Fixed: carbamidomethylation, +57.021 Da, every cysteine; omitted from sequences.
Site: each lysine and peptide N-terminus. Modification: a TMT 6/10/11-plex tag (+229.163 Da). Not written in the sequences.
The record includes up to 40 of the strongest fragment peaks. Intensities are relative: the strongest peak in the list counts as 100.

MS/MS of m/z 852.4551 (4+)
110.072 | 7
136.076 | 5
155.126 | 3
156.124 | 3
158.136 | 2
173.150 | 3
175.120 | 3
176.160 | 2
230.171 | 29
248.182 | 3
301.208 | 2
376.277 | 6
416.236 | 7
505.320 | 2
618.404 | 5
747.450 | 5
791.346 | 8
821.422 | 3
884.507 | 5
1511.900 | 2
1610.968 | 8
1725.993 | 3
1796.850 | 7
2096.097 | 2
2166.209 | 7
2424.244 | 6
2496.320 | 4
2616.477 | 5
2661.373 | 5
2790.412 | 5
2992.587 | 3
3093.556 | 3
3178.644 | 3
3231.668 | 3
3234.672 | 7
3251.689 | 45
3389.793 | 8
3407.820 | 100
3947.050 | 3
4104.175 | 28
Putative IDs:
1) ADMEDLMSSKDDVGKNVHELEK	99%
Modifications: only the fixed ones
Formula: C134[13C]16H248N32[15N]4O48S2
Explained intensity: 30%
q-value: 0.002
Protein match: Myosin-10 (MYH10, P35580)
Protein positions: 1511-1532
Order not fixed by the main ion series: M3-D5, L6-D11, G14-N16
Peak annotations: 376.277 (y1); 505.320 (y2); 618.404 (y3); 747.450 (y4); 884.507 (y5); 1511.900 (y9); 1610.968 (y10); 1725.993 (y11); 2616.477 (y17); 301.208 (b1); 416.236 (b2); 791.346 (b5); 1796.850 (b12); 2424.244 (b16); 110.072 (imm. H); 230.171 (whole tag)

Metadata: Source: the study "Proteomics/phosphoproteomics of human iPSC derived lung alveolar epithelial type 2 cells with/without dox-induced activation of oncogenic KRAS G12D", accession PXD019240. Organism: Homo sapiens. Sample conditions: strain: iPSC line with NKX2-1 GFP and SFTPC tdTomato reporters; material: iPSC-derived alveolar epithelial type 2 cells; genotype: doxycycline-inducible KRAS G12D in AAVS1; extract: whole proteome; tmt mix: doxycycline vs vehicle. The digest was prepared with trypsin. Spectra were acquired on Q Exactive HF-X. Fragments with a clear isotope pattern were recalculated as singly charged ions.